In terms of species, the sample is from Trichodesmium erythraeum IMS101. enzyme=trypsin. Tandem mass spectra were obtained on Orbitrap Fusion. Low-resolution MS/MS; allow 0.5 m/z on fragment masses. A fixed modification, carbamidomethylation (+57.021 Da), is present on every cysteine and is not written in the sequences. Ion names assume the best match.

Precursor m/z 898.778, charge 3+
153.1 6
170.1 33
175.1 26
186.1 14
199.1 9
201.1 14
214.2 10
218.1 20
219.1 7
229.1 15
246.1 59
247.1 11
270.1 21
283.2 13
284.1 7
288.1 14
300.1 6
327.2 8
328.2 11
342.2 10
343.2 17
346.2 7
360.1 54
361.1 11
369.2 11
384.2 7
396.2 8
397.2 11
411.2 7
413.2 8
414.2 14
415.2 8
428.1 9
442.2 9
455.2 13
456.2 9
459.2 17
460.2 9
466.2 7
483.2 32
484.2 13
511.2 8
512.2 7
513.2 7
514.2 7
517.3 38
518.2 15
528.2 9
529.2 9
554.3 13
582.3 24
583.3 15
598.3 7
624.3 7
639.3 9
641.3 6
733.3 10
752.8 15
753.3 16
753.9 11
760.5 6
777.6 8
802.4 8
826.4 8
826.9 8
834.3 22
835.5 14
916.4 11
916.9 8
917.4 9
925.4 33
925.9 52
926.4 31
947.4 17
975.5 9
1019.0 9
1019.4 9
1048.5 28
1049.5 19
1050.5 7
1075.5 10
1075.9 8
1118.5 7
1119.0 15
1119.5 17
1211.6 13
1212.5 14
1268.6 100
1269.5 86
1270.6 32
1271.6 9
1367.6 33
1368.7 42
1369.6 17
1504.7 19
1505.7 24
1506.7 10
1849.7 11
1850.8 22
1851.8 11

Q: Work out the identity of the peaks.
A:
1268.6 → y11
1269.5 → y11 13C
246.1 → b2
360.1 → b3
925.9 → y16²⁺
517.3 → y4
1367.6 → y12
1048.5 → y9
175.1 → y1
834.3 → y7
218.1 → a2
1049.5 → y9 13C
1504.7 → y13
343.2 → b3-NH3
947.4 → y8
459.2 → b4
753.3 → y13²⁺
229.1 → b2-NH3
1119.0 → y20²⁺
835.5 → y7 13C
1211.6 → y10
361.1 → b3 13C
916.4 → y16-H2O²⁺
733.3 → y6
342.2 → b3-H2O
1075.5 → y19²⁺
442.2 → b4-NH3
528.2 → b5-H2O
975.5 → y17²⁺
1019.0 → y18²⁺
826.4 → y14²⁺
641.3 → b6-H2O

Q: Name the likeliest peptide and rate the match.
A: NMNVSLSVPTFHVGYTITTDNLDR [99%]

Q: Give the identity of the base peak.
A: The peak at m/z 1268.6 is y11: the last 11 residues (GYTITTDNLDR), charge 1+.

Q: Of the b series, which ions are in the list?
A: b2, b3 and b4.